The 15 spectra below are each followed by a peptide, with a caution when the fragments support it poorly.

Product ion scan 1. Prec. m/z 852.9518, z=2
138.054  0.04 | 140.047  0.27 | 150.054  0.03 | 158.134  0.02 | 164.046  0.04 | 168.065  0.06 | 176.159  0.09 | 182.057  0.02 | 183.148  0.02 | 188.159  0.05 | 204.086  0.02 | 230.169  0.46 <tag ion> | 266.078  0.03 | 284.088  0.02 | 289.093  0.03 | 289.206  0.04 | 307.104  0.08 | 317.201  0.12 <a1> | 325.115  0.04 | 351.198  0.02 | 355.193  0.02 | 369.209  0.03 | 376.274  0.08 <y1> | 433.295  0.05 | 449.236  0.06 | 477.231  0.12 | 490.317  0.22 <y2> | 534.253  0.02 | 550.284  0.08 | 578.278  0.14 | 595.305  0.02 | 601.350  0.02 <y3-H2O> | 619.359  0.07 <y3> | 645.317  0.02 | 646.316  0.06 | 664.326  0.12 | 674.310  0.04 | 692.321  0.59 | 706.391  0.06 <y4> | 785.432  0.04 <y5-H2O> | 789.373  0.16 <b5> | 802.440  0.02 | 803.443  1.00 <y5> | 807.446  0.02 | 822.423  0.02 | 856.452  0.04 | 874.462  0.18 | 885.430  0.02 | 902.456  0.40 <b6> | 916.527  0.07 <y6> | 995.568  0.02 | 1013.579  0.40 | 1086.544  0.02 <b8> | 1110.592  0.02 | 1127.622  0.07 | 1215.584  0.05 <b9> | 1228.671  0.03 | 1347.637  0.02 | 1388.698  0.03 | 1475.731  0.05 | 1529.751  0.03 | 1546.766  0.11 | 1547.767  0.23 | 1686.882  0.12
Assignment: [TMT6plex]-DIEDSIPSENK[TMT6plex] [65%]

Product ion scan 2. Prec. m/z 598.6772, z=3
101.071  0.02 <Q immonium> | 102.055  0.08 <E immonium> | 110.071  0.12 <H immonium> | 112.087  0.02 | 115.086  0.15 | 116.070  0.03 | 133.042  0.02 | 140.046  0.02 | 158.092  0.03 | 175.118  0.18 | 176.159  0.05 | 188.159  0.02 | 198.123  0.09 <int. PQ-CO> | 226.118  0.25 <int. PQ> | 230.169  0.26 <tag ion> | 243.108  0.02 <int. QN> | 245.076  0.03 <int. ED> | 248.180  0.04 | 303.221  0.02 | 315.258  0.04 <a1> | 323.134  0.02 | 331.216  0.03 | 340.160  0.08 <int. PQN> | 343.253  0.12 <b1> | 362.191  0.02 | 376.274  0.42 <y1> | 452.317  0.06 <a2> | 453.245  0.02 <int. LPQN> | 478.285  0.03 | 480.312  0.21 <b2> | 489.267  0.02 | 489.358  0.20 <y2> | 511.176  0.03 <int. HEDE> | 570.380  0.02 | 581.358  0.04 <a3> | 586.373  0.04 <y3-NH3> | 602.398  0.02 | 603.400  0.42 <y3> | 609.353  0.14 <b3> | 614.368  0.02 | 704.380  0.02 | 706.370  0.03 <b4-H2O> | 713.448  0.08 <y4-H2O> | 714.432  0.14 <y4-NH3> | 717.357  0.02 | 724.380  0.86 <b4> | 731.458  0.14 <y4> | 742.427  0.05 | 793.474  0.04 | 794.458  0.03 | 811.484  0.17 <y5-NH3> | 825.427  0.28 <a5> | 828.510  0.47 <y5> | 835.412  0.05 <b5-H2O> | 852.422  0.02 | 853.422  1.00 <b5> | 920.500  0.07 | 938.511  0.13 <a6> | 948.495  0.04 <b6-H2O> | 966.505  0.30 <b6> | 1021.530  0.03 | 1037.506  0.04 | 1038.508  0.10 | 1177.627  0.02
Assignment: [TMT6plex]-IHEDELPQNLK[TMT6plex] [99%]
Modified residues: a TMT 6/10/11-plex tag on the N-terminus and a TMT 6/10/11-plex tag on K11 | Order not shown by the fragments: none

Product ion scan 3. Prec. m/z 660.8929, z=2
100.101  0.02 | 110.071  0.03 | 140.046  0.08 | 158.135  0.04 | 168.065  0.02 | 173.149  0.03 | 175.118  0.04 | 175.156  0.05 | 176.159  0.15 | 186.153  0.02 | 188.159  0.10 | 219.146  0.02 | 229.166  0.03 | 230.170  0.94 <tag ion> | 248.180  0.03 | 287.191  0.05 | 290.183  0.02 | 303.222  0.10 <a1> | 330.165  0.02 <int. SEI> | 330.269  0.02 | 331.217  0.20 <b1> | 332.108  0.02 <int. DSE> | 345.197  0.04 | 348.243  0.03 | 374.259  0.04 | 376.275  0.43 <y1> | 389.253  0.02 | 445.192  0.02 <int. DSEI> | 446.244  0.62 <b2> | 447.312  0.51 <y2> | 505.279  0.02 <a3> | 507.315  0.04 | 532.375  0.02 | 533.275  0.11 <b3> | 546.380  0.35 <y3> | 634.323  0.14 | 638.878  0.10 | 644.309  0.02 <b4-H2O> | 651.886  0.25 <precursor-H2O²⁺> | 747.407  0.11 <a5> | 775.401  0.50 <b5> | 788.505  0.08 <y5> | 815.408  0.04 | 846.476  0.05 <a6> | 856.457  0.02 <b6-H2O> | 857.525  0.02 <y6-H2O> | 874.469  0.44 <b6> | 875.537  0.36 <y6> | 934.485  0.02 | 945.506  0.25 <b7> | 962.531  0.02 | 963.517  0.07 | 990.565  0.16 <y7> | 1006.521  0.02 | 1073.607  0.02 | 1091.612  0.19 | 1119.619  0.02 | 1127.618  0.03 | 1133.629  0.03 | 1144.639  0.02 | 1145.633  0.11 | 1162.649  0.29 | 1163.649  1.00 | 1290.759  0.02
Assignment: [TMT6plex]-TDSEIVAK[TMT6plex] [85%]
Modified residues: a TMT 6/10/11-plex tag on the N-terminus and a TMT 6/10/11-plex tag on K8 | Order not shown by the fragments: E4-I5

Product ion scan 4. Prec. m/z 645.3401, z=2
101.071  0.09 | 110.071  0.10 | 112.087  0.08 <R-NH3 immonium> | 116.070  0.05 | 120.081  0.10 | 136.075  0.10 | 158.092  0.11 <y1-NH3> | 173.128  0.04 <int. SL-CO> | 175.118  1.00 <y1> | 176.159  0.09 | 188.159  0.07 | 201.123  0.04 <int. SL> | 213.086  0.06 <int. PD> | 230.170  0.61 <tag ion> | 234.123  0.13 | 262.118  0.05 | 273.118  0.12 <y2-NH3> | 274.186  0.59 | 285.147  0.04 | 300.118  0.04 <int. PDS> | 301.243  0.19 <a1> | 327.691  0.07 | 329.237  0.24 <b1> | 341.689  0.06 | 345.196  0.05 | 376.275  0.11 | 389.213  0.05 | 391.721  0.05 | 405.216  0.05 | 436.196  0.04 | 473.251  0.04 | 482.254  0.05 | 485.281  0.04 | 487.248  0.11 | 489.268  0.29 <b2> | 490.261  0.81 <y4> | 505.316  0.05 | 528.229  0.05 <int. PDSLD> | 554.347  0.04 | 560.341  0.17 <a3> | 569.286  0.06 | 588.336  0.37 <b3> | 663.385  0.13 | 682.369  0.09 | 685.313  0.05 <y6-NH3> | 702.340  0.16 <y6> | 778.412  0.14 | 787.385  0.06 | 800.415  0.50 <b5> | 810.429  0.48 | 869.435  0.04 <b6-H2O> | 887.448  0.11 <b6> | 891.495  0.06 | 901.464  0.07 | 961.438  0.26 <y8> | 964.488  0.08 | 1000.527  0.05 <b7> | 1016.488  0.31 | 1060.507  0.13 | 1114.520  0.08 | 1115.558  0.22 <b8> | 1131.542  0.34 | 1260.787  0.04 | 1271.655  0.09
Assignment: [TMT6plex]-VC[Carbamidomethyl]VPDSLDR [90%]
Modified residues: a TMT 6/10/11-plex tag on the N-terminus and carbamidomethylation on C2 | Order not shown by the fragments: P4-D5

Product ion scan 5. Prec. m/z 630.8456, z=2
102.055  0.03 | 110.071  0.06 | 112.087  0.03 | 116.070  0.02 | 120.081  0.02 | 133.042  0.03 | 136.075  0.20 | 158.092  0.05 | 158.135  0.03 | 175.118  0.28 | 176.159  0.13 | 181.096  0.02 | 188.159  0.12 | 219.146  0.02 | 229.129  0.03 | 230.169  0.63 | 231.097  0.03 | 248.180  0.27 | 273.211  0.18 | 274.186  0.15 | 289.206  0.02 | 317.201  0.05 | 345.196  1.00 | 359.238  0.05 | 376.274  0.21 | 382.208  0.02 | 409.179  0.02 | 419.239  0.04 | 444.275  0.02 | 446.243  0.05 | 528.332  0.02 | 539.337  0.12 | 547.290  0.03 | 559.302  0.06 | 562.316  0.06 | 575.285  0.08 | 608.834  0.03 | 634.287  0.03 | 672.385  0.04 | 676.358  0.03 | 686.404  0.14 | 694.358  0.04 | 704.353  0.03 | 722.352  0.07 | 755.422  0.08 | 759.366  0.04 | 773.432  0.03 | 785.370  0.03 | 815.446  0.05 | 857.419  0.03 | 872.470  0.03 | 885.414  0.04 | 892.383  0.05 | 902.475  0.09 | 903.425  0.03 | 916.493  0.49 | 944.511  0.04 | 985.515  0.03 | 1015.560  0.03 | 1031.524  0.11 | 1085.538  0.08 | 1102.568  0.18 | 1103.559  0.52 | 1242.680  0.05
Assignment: no reliable match

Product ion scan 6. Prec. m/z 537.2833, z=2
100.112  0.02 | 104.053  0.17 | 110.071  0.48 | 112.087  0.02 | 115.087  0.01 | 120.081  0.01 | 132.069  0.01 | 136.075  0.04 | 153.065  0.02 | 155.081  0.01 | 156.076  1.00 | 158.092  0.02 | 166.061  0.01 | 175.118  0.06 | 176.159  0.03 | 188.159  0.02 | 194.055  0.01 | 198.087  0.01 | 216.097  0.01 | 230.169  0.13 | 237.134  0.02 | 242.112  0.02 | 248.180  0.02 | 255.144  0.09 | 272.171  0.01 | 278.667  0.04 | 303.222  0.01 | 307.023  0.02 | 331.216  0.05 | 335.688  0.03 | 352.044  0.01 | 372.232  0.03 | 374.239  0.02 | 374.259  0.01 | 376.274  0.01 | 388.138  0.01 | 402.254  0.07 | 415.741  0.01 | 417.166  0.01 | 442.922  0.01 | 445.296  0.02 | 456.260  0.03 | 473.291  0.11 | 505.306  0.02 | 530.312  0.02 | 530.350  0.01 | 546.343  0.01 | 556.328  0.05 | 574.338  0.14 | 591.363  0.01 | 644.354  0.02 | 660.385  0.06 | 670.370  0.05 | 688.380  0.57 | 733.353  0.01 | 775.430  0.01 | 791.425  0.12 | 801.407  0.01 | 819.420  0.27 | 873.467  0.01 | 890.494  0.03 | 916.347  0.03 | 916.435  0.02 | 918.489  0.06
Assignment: no peptide assigned

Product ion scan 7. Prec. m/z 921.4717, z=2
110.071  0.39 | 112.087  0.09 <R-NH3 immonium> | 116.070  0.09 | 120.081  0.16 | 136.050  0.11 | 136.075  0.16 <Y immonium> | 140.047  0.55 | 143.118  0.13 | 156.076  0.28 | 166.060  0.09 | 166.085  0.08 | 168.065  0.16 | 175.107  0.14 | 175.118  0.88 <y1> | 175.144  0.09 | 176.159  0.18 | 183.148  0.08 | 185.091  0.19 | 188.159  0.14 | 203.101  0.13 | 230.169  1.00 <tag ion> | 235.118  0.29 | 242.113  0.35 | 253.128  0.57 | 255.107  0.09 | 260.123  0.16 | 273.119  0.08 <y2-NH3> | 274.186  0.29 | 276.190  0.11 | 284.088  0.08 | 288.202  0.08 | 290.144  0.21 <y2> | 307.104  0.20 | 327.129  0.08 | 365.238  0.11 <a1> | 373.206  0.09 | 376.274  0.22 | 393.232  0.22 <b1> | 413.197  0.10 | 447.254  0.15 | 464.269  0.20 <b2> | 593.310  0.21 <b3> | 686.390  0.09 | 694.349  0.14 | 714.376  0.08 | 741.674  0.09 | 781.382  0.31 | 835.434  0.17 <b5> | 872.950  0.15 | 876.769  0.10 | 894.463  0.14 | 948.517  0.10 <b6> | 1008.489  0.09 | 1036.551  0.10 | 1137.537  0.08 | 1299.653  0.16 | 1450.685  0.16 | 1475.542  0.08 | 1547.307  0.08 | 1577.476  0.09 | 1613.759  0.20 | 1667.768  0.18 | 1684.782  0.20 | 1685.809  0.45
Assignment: [TMT6plex]-YAELELSSSTLEDR [90%]
Modified residues: a TMT 6/10/11-plex tag on the N-terminus | Order not shown by the fragments: L4-E5, S7-E12

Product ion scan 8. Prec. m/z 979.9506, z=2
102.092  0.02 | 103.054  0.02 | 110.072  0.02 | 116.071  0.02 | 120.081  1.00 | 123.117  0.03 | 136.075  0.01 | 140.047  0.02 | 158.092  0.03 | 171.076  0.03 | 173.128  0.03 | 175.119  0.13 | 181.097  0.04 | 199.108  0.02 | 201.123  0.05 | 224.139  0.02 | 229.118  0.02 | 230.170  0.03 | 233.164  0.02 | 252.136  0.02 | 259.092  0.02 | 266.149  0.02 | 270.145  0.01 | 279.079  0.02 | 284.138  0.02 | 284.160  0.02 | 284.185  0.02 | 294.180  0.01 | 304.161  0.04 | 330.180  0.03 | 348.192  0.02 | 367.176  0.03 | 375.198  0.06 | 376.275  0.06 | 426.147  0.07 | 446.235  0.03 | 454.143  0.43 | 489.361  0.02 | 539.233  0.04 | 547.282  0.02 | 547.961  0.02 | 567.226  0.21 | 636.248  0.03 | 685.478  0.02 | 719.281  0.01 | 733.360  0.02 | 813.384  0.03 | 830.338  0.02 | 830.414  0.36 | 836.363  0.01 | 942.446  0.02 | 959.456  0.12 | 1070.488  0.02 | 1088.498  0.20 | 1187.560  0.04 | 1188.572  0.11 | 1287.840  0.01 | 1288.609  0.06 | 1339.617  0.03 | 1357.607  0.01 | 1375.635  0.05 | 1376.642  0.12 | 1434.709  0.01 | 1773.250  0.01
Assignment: no confident match

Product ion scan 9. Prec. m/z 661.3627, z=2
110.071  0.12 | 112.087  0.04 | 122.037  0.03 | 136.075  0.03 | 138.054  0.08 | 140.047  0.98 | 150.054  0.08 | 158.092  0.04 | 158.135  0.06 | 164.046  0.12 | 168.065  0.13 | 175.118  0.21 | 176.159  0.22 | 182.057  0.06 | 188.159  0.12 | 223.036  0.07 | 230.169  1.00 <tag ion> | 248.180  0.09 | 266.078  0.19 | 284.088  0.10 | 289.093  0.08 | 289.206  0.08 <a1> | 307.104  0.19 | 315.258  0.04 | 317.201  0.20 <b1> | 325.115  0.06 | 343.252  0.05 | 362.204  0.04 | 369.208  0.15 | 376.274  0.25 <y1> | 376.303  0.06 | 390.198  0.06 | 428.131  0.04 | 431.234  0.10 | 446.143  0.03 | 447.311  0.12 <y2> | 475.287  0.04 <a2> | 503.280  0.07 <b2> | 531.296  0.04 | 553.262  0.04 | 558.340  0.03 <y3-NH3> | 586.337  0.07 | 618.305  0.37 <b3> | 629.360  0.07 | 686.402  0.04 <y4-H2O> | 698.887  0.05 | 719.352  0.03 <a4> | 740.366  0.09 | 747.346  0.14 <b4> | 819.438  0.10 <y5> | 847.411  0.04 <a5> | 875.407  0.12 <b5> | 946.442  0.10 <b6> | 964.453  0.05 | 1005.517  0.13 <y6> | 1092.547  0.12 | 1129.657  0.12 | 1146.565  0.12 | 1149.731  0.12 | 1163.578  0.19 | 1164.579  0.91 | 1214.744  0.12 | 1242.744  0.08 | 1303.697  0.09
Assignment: [TMT6plex]-SWDEQAK[TMT6plex] [90%]
Modified residues: a TMT 6/10/11-plex tag on the N-terminus and a TMT 6/10/11-plex tag on K7 | Order not shown by the fragments: none

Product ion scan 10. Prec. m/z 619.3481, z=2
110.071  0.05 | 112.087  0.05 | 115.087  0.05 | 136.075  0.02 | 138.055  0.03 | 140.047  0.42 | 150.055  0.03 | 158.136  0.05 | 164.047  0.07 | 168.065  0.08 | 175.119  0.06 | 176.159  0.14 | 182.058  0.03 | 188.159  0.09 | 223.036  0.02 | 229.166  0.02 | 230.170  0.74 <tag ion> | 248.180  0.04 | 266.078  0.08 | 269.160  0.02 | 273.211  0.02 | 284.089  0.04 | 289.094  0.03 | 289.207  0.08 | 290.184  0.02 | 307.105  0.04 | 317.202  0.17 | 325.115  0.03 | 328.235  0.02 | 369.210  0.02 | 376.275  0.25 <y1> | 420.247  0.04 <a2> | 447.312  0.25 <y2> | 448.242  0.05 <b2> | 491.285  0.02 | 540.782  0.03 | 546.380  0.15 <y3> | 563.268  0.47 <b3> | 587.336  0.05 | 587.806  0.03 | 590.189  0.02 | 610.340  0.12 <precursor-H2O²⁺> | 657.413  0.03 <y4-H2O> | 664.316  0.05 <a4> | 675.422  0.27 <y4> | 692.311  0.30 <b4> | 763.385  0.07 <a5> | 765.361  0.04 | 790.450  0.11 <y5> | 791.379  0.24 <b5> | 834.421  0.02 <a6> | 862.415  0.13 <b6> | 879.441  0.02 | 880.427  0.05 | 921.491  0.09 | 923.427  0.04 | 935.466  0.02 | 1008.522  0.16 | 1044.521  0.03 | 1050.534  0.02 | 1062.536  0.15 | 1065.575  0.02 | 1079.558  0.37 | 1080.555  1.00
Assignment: [TMT6plex]-M[Oxidation]ADEVAK[TMT6plex] [80%]

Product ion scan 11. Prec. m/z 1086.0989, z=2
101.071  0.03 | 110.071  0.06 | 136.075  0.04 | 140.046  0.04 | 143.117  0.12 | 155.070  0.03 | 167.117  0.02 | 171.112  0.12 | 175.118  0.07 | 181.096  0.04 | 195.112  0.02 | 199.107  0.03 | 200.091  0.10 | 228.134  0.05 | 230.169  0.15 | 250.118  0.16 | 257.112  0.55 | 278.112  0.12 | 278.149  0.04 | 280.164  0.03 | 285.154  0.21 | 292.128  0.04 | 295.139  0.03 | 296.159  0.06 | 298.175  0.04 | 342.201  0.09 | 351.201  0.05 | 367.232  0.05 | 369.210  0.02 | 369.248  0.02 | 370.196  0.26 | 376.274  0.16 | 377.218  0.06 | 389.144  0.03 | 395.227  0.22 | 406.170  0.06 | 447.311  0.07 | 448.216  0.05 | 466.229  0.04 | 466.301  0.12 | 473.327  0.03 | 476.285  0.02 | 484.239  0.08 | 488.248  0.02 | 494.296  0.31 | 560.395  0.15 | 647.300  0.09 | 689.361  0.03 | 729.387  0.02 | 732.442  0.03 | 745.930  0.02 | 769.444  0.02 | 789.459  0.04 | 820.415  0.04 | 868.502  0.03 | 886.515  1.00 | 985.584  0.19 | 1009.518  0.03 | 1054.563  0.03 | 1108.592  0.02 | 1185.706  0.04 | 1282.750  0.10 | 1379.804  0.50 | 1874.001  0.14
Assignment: unassigned

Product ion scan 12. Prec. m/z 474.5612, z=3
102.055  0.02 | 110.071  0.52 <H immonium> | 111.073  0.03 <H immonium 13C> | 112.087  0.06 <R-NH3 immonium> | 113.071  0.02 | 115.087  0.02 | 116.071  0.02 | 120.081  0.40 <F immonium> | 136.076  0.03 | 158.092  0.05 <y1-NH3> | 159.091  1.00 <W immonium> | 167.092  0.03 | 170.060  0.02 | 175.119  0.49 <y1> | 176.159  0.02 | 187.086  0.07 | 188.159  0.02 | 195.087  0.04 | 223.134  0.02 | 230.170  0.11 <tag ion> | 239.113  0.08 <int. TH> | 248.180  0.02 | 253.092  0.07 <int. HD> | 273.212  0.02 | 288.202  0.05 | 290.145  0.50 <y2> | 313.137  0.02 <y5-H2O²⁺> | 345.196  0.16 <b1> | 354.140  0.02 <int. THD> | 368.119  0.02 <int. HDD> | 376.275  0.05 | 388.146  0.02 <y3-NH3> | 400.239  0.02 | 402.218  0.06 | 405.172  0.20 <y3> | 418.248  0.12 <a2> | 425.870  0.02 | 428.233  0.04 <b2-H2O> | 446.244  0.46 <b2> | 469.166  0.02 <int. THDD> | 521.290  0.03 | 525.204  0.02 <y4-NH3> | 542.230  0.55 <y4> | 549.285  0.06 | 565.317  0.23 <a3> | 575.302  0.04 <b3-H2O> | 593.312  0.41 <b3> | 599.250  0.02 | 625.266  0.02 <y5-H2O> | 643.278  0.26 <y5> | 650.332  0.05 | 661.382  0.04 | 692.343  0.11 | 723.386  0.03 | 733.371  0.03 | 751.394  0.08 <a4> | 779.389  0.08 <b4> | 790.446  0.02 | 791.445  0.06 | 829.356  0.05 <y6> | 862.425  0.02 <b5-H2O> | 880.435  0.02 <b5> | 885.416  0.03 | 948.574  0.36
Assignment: [TMT6plex]-DTFWTHDDR [99%]
Modified residues: a TMT 6/10/11-plex tag on the N-terminus | Order not shown by the fragments: none

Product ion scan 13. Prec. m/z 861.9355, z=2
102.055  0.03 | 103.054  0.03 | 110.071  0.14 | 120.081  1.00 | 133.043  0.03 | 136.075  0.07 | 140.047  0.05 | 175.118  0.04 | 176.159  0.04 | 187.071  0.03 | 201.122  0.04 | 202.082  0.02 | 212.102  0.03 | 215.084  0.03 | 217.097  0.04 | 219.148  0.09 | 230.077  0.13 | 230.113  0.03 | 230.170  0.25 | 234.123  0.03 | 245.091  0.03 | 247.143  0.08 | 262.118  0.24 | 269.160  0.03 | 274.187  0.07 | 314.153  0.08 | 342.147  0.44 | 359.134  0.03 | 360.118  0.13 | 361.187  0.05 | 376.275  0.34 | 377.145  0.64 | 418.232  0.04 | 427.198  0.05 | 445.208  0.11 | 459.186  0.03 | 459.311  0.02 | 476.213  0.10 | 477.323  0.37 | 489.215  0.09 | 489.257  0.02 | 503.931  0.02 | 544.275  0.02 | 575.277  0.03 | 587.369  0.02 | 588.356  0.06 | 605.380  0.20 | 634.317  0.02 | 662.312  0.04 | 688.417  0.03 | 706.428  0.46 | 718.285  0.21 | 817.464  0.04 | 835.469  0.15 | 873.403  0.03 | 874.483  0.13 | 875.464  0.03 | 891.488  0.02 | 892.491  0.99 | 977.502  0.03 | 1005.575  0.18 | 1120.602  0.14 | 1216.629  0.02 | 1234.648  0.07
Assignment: unidentified

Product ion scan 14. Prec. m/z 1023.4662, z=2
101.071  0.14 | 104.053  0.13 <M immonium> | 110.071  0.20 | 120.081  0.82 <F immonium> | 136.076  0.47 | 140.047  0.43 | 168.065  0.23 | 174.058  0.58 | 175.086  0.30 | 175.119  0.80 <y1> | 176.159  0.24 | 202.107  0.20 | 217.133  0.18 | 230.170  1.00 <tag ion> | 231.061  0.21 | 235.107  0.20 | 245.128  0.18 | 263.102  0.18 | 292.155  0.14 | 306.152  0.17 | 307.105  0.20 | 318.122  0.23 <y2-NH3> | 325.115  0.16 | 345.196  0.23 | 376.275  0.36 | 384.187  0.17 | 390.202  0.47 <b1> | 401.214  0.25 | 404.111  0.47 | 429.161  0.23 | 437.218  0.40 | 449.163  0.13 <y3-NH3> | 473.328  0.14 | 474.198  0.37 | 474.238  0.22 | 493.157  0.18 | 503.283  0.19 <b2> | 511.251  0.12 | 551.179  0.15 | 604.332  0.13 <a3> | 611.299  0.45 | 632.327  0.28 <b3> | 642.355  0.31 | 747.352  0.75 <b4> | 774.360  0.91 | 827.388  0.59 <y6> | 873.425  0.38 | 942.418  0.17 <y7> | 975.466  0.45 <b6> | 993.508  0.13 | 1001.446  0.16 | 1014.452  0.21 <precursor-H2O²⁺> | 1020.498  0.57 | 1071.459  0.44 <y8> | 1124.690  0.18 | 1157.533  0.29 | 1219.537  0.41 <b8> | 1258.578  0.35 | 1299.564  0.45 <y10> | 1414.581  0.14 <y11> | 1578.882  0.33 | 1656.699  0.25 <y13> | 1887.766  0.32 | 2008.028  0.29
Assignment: [TMT6plex]-C[Carbamidomethyl]LEDLDEDFTLMC[Carbamidomethyl]R [95%]
Modified residues: a TMT 6/10/11-plex tag on the N-terminus, carbamidomethylation on C1 and carbamidomethylation on C13 | Order not shown by the fragments: L5-D6, F9-C13

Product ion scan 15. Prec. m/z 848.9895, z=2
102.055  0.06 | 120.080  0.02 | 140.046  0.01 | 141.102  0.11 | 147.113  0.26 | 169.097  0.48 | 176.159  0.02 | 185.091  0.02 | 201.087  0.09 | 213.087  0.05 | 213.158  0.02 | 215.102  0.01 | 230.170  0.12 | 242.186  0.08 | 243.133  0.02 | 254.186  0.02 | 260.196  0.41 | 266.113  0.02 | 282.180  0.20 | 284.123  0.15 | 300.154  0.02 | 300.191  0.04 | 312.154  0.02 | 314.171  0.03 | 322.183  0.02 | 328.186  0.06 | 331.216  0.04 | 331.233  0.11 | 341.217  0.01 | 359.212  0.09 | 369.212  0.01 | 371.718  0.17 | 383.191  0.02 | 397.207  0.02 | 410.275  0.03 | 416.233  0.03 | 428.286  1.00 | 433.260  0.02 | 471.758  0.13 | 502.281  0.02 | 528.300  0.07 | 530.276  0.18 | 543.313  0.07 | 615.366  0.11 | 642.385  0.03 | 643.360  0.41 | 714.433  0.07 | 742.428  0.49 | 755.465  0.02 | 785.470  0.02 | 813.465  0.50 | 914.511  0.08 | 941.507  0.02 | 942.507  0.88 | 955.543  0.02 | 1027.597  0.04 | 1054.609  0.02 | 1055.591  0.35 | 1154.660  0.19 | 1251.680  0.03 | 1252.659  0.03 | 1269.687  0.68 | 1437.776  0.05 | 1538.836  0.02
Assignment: not identified

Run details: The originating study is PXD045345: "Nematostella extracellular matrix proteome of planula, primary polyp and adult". The sample was obtained from Nematostella vectensis. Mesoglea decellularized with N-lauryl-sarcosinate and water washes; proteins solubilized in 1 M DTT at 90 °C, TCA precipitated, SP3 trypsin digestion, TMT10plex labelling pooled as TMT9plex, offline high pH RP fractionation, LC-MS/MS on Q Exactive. Digestion of the proteins employed trypsin. These spectra were measured on Q Exactive.